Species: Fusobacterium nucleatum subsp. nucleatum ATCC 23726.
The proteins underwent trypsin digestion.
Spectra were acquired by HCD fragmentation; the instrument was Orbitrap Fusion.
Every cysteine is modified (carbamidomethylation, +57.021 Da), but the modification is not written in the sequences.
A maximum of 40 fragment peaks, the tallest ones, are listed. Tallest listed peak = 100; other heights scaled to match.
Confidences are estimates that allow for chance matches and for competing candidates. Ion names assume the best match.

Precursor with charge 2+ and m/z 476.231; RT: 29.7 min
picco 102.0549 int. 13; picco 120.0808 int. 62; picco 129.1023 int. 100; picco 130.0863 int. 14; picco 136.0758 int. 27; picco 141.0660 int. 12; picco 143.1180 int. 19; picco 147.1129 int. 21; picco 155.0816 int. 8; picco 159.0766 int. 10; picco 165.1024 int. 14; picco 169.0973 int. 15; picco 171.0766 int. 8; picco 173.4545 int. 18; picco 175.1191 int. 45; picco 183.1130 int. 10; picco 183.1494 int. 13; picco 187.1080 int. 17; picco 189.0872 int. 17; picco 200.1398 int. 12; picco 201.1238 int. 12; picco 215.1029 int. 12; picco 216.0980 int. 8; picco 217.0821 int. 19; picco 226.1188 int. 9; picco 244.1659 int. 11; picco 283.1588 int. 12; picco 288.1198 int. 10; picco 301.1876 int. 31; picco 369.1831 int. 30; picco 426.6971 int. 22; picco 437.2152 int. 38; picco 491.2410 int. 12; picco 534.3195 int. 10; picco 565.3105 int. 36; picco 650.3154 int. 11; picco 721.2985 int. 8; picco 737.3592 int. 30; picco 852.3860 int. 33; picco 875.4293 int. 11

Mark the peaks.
{"y_1": 175.1191, "y_3": 437.2152, "y_4": 565.3105, "y_4^2": 283.1588, "y_6": 737.3592, "y_6^2": 369.1831, "y_7": 852.3860, "y_7^2": 426.6971, "b_2": 215.1029, "a_2": 187.1080, "immonium F": 120.0808}

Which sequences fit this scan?
VDGDKFDR - very strong, 99%

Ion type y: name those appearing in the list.
y1, y3, y4, y6 and y7.

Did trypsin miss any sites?
1, on the C-terminal side of K5.

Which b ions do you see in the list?
b2.

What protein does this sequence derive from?
Putative septation protein SpoVG (spoVG, Q8RH88), residues 11 to 18.